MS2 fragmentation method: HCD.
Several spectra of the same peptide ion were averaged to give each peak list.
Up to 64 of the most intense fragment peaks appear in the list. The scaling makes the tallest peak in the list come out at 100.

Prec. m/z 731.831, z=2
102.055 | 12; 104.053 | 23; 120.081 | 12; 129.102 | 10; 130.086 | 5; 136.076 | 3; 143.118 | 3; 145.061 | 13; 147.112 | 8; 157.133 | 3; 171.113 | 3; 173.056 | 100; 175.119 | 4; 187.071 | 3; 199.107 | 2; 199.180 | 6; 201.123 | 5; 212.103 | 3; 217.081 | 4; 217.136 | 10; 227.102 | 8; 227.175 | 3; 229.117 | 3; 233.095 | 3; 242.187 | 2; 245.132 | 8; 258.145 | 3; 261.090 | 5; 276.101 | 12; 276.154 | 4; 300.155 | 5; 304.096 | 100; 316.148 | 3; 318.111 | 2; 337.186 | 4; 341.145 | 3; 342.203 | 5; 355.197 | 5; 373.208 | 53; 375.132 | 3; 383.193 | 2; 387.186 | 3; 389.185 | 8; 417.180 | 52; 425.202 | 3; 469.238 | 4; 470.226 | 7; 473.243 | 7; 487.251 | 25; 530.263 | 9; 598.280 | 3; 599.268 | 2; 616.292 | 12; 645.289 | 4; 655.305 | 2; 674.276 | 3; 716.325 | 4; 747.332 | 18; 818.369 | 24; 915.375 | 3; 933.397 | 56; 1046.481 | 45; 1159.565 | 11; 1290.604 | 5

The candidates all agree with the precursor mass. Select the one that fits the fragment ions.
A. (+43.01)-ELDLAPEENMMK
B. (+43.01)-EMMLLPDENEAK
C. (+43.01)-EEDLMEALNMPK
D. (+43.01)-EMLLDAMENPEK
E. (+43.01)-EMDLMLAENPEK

Chosen: D ((+43.01)-EMLLDAMENPEK). How many b and y ions match? 3 for A, 5 for B, 4 for C, 17 for D and 9 for E.

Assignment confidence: high, 99%
Assignments: immonium E = 102.055, immonium M = 104.053, y1-H2O = 129.102, y1-NH3 = 130.086, a1 = 145.061, y1 = 147.112, b1 = 173.056, int(DA) = 187.071, int(PE-CO) = 199.107, int(LL-CO) = 199.180, int(LD-CO) = 201.123, int(NP) = 212.103, int(ML-CO) = 217.136, int(PE) = 227.102, int(LL) = 227.175, int(LD) = 229.117, int(ME-CO) = 233.095, int(ML) = 245.132, y2-H2O = 258.145, int(ME) = 261.090, a2 = 276.101, y2 = 276.154, int(LDA) = 300.155, b2 = 304.096, int(DAM) = 318.111, int(ENP) = 341.145, int(LLD) = 342.203, y3-H2O = 355.197, y3 = 373.208, int(MEN) = 375.132, a3 = 389.185, b3 = 417.180, y4-H2O = 469.238, y4-NH3 = 470.226, int(MLLD) = 473.243, y4 = 487.251, b4 = 530.263, y5-H2O = 598.280, y5-NH3 = 599.268, y5 = 616.292, b5 = 645.289, b6 = 716.325, y6 = 747.332, y7 = 818.369, y8 = 933.397, y9 = 1046.481, y10 = 1159.565, y11 = 1290.604